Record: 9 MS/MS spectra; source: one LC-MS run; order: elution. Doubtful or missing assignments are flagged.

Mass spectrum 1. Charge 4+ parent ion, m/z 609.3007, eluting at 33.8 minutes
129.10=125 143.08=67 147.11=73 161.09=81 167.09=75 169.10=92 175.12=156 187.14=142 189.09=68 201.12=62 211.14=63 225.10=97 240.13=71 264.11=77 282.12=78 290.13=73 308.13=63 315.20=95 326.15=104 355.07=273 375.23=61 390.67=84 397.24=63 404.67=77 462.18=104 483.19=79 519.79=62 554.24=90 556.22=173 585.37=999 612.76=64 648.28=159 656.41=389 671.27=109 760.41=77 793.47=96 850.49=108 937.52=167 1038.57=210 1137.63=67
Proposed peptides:
* STHSGSNHSTDIAVTSGHAPLLSR with an M+2 precursor (high, 99%)
Share of listed intensity explained: 74%
Organism: Mus musculus
Measured neutral mass: 2433.174 Da (M+2 peak)
Fragment ions: 585.37 [y(5)]; 656.41 [y(6)]; 1038.57 [y(10)]; 556.22 [b(11) 2+]; 937.52 [y(9)]; 648.28 [b(13) 2+]; 175.12 [y(1)]; 671.27 [b(7)]; 850.49 [y(8)]; 326.15 [b(3)]; 225.10 [internal HS]; 793.47 [y(7)]; 169.10 [internal AP]; 161.09 [a(2)]; 282.12 [internal HSG]; 264.11 [internal HSG-H2O]; 404.67 [b(8) 2+]; 760.41 [y(15)-H2O 2+]; 189.09 [b(2)]; 1137.63 [y(11)]; 612.76 [b(12) 2+]; 211.14 [internal PL]; 397.24 [y(7) 2+]; 308.13 [b(3)-H2O]; 201.12 [internal VT]; 519.79 [y(10) 2+]; 375.23 [y(3)]

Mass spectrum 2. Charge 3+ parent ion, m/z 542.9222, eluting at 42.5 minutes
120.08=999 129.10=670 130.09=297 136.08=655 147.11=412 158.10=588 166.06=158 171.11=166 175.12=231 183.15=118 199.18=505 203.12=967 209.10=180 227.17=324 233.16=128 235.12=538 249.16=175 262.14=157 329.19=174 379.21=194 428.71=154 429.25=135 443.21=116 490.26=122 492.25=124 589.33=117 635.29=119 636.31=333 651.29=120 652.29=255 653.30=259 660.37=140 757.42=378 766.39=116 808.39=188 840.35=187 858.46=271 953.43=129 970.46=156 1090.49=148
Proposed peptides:
* MVPHAHLGENMFDK with an M+1 precursor (fairly high, 90%)
Share of listed intensity explained: 36%
Organism: Mus musculus
Measured neutral mass: 1625.745 Da (M+1 peak)
Fragment ions: 120.08 [imm. F]; 203.12 [a(2)]; 129.10 [y(1)-H2O]; 147.11 [y(1)]; 130.09 [y(1)-NH3]; 840.35 [y(7)]; 262.14 [y(2)]; 1090.49 [y(9)]; 953.43 [y(8)]; 443.21 [internal PHAH]

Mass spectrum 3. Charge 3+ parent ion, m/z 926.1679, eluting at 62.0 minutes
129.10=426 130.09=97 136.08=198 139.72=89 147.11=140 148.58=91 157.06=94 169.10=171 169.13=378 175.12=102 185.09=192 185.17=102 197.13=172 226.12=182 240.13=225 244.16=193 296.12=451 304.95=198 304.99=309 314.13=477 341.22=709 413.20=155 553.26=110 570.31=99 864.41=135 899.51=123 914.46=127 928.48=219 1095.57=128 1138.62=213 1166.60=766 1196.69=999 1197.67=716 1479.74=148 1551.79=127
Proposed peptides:
* LREELQSAPAAPSEVPVTTAVSLSPPK with an M+2 precursor (fairly high, 90%)
Share of listed intensity explained: 59%
Organism: Mus musculus
Measured neutral mass: 2775.482 Da (M+2 peak)
Fragment ions: 1196.69 [y(12)]; 1166.60 [b(11)]; 341.22 [y(3)]; 314.13 [internal PSE]; 296.12 [internal PSE-H2O]; 129.10 [y(1)-H2O]; 240.13 [internal APA]; 1138.62 [a(11)]; 244.16 [y(2)]; 413.20 [internal PSEV]; 1479.74 [b(14)]; 147.11 [y(1)]; 1095.57 [b(10)]; 899.51 [y(9)]; 553.26 [internal PAAPSE]; 130.09 [y(1)-NH3]

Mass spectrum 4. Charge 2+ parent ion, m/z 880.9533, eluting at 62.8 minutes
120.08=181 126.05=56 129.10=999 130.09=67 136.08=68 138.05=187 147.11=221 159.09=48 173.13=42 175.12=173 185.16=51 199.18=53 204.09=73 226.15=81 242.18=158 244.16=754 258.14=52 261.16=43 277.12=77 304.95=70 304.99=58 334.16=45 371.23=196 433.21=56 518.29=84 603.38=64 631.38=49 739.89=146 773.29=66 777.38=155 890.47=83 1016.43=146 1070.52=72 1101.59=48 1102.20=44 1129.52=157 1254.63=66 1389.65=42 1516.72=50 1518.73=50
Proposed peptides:
* LKEFILNQDWNDPK with an M+1 precursor (high, 99%)
Share of listed intensity explained: 70%
Measured neutral mass: 1759.892 Da (M+1 peak)
Fragment ions: 129.10 [y(1)-H2O]; 244.16 [y(2)]; 147.11 [y(1)]; 371.23 [b(3)]; 120.08 [imm. F]; 242.18 [b(2)]; 1129.52 [y(9)]; 1016.43 [y(8)]; 518.29 [b(4)]; 226.15 [y(2)-H2O]; 277.12 [internal EF]; 130.09 [y(1)-NH3]; 603.38 [a(5)]; 258.14 [internal KE]; 1516.72 [b(12)]; 1518.73 [y(12)]; 631.38 [b(5)]; 159.09 [imm. W]; 1101.59 [b(9)]; 261.16 [internal FI]; 1389.65 [y(11)]

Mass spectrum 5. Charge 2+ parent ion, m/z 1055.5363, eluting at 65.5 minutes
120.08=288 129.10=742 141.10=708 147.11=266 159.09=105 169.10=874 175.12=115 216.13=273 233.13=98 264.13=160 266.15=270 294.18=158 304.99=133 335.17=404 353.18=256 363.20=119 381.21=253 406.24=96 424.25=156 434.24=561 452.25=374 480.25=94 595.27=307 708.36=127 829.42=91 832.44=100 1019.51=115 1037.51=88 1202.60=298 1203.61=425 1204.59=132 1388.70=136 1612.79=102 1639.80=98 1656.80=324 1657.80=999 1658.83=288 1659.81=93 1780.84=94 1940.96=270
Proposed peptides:
* APPSVPTAGQPSWSLDEQLK with an M+2 precursor (medium, 65%)
* APPSVPTAGQ(deam)PSWSLDEQLK with an M+1 precursor (very low, 20%)
Either deamidation, or the instrument picked a heavier isotope.
Organism: Mus musculus
Measured neutral mass: 2109.058 Da (M+2 peak)
Fragment ions (top candidate): 1657.80 [y(15) isotope]; 169.10 [b(2)]; 129.10 [y(1)-H2O]; 141.10 [a(2)]; 434.24 [b(5)-H2O]; 1203.61 [y(10) isotope]; 335.17 [b(4)-H2O]; 452.25 [b(5)]; 1656.80 [y(15)]; 1202.60 [y(10)]; 266.15 [b(3)]; 147.11 [y(1)]; 353.18 [b(4)]; 381.21 [internal PPSV]; 424.25 [a(5)]; 159.09 [imm. W]; 832.44 [y(7)]; 1639.80 [y(15)-NH3]

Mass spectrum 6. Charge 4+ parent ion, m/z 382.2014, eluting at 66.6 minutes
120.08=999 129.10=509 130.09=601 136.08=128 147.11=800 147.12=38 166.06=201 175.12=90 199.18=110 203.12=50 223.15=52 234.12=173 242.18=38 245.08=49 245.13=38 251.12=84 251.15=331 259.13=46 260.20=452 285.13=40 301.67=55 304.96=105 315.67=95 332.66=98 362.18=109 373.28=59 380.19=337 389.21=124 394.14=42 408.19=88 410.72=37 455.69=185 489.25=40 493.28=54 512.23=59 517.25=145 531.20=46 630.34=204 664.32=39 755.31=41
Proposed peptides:
* IHELHFMDELIK with an M+1 precursor (high, 99%)
Share of listed intensity explained: 75%
Organism: Mus musculus
Measured neutral mass: 1524.776 Da (M+1 peak)
Fragment ions: 120.08 [imm. F]; 147.11 [y(1)]; 130.09 [y(1)-NH3]; 129.10 [y(1)-H2O]; 260.20 [y(2)]; 380.19 [b(3)]; 251.15 [b(2)]; 630.34 [b(5)]; 517.25 [internal HELH]; 389.21 [b(6) 2+]; 362.18 [b(3)-H2O]; 315.67 [b(5) 2+]; 512.23 [b(8) 2+]; 373.28 [y(3)]; 493.28 [b(4)]; 223.15 [a(2)]; 245.08 [internal DE]; 531.20 [internal HFMD]; 394.14 [internal FMD]; 242.18 [y(2)-H2O]

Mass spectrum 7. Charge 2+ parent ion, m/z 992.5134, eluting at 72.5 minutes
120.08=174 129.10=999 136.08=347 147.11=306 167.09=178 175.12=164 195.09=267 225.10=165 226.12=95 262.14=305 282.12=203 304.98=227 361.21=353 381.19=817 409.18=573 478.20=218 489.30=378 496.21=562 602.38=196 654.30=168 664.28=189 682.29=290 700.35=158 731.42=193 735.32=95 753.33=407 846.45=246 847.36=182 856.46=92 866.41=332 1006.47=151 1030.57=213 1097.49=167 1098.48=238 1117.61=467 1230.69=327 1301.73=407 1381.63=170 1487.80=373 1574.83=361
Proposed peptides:
* VDGHSWALSAIDELKVDK with an M+1 precursor (high, 99%)
Share of listed intensity explained: 84%
Organism: Mus musculus
Measured neutral mass: 1983.012 Da (M+1 peak)
Fragment ions: 129.10 [y(1)-H2O]; 381.19 [a(4)]; 409.18 [b(4)]; 496.21 [b(5)]; 1117.61 [y(10)]; 1301.73 [y(12)]; 753.33 [b(7)]; 489.30 [y(4)]; 1487.80 [y(13)]; 1574.83 [y(14)]; 361.21 [y(3)]; 866.41 [b(8)]; 1230.69 [y(11)]; 147.11 [y(1)]; 262.14 [y(2)]; 682.29 [b(6)]; 195.09 [internal GH]; 846.45 [y(7)]; 478.20 [b(5)-H2O]; 1030.57 [y(9)]; 282.12 [internal GHS]; 602.38 [y(5)]; 731.42 [y(6)]; 664.28 [b(6)-H2O]; 167.09 [internal GH-CO]; 1381.63 [b(13)]; 654.30 [a(6)]; 225.10 [internal HS]; 1006.47 [b(10)-H2O]; 735.32 [b(7)-H2O]

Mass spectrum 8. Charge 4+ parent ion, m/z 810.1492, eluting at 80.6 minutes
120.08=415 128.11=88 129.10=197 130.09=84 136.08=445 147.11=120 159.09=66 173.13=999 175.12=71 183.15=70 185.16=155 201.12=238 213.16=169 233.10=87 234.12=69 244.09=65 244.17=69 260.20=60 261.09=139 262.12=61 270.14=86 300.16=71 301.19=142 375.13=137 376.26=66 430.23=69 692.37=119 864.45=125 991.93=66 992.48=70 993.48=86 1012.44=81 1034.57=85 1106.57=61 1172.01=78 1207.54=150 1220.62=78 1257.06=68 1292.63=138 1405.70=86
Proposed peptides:
* LAHHLVSLYYQSEEQVEEEFLDM(ox)AVLK with an M+1 precursor (low, 60%)
* something else (low, 40%)
Measured neutral mass: 3236.568 Da (M+1 peak)
Fragment ions: 136.08 [imm. Y]; 120.08 [imm. F]; 129.10 [y(1)-H2O]; 147.11 [y(1)]; 692.37 [y(6)]; 1034.57 [b(9)]; 130.09 [y(1)-NH3]; 260.20 [y(2)]

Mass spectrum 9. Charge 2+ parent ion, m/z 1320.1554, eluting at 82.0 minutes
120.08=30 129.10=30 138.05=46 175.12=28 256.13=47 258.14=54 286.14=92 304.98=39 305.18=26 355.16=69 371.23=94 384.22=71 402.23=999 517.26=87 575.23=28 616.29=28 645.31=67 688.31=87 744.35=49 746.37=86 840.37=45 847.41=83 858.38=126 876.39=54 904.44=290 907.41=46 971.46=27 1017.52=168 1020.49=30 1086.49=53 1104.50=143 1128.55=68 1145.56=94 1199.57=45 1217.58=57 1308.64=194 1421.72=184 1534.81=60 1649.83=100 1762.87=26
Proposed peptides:
* LN(deam)GLSSDSTIDILYQLGTTQDPGTK with an M+1 precursor (fairly high, 90%)
Share of listed intensity explained: 86%
Organism: Mus musculus
Measured neutral mass: 2638.296 Da (M+1 peak)
Fragment ions: 402.23 [y(4)]; 904.44 [y(9)]; 1308.64 [y(12)]; 1421.72 [y(13)]; 1017.52 [y(10)]; 1104.50 [b(11)]; 858.38 [b(9)-H2O]; 1649.83 [y(15)]; 1145.56 [y(11)]; 286.14 [b(3)]; 688.31 [b(7)]; 517.26 [y(5)]; 746.37 [y(7)]; 847.41 [y(8)]; 384.22 [y(4)-H2O]; 1128.55 [y(11)-NH3]; 645.31 [y(6)]; 1534.81 [y(14)]; 1217.58 [b(12)]; 258.14 [a(3)]; 876.39 [b(9)]; 1086.49 [b(11)-H2O]; 256.13 [internal PGT]; 1199.57 [b(12)-H2O]; 129.10 [y(1)-H2O]; 971.46 [b(10)-H2O]; 305.18 [y(3)]

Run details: Organism of origin: Mus musculus. Recorded for this sample: material: male germ cells; fraction: fraction 3. Protein cleavage by trypsin. Run on Q Exactive HF, fragmented with HCD.